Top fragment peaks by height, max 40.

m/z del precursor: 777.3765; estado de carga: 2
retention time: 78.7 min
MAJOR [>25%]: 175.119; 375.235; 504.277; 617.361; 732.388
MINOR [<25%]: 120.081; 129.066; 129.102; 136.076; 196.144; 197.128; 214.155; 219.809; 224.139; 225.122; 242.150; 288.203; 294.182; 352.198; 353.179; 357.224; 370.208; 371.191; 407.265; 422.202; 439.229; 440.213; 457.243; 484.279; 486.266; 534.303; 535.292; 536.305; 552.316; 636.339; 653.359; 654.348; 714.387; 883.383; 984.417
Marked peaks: 175.119 is y1 | 288.203 is y2 | 375.235 is y3 | 504.277 is y4 | 617.361 is y5 | 732.388 is y6 | 883.383 is y7 | 242.150 is b2 | 370.208 is b3 | 457.243 is b4 | 357.224 is y3-H2O | 486.266 is y4-H2O | 224.139 is b2-H2O | 225.122 is b2-NH3 | 352.198 is b3-H2O | 353.179 is b3-NH3 | 439.229 is b4-H2O | 440.213 is b4-NH3 | 552.316 is b5-H2O | 653.359 is b6-H2O | 654.348 is b6-NH3 | 214.155 is a2
Best candidate: QLQSLTC[Trioxidation]DLESLR - fairly high
Theoretical neutral mass: 1552.7403 Da
Mass error: -1.2 ppm
Share of listed intensity explained: 81%
Bonds covered: 10 of 12
Protein's organism: Homo sapiens
Observed mass: 1552.738 Da

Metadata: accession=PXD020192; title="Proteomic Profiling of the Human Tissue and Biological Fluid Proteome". Sampled organism(s): Homo sapiens. Sample conditions: material: medulla oblongata; clinical group: normal. Digest: trypsin. Spectra from Q Exactive HF, fragmentation method HCD.